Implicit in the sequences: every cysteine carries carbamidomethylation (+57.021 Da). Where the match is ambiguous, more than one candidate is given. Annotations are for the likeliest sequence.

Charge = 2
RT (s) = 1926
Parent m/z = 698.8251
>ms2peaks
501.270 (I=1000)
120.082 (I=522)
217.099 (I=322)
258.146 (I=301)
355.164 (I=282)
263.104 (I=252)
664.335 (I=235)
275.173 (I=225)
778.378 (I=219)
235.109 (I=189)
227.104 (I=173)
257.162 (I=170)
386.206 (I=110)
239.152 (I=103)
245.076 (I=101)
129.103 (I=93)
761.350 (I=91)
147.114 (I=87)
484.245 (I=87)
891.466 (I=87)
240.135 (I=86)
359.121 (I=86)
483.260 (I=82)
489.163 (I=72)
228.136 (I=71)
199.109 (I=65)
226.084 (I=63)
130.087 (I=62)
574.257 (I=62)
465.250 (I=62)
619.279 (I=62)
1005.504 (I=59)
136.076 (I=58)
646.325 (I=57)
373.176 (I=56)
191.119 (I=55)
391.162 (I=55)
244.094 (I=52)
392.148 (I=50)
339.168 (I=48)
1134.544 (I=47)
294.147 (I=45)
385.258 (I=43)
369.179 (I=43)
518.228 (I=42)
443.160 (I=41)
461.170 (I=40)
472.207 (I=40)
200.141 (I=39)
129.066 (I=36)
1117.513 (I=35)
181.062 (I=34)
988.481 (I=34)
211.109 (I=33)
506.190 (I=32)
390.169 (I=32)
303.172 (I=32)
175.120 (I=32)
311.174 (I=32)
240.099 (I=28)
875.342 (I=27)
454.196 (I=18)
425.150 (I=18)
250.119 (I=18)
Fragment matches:
| m/z | ion |
|---|---|
| 120.082 | F immonium |
| 129.103 | y1-18 |
| 130.087 | y1-17 |
| 136.076 | Y immonium |
| 147.114 | y1 |
| 199.109 | internal-PE-28 |
| 200.141 | internal-NL-28 |
| 226.084 | internal-EN-18 |
| 227.104 | internal-PE |
| 228.136 | internal-NL |
| 235.109 | a2 |
| 244.094 | internal-EN |
| 245.076 | internal-DE |
| 257.162 | y2-18 |
| 258.146 | y2-17 |
| 263.104 | b2 |
| 275.173 | y2 |
| 355.164 | internal-PEQ |
| 359.121 | internal-DEN |
| 386.206 | y3-18 |
| 390.169 | internal-YPE |
| 392.148 | b3 |
| 472.207 | internal-DENL |
| 483.260 | y4-18 |
| 484.245 | y4-17 |
| 489.163 | b4-17 |
| 501.270 | y4 |
| 506.190 | b4 |
| 518.228 | internal-YPEQ |
| 619.279 | b5 |
| 646.325 | y5-18 |
| 664.335 | y5 |
| 761.350 | y6-17 |
| 778.378 | y6 |
| 891.466 | y7 |
| 988.481 | y8-17 |
| 1005.504 | y8 |
| 1117.513 | y9-17 |
| 1134.544 | y9 |
Sequence: FDENLNYPEQK (prob. 99%)
Mods: none | Molecular formula: C62H89N15O22 | Calculated mass: 1395.6307 Da | Matched intensity: 80% | Cleavages seen: 8 of 10 | Protein: Vacuolar protein sorting-associated protein 29 (VPS29, Q9UBQ0) | Protein positions: 63-73 | Species: Homo sapiens | Precursor neutral mass: 1395.636 Da

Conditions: Species: Homo sapiens. Peptide fragmentation: HCD.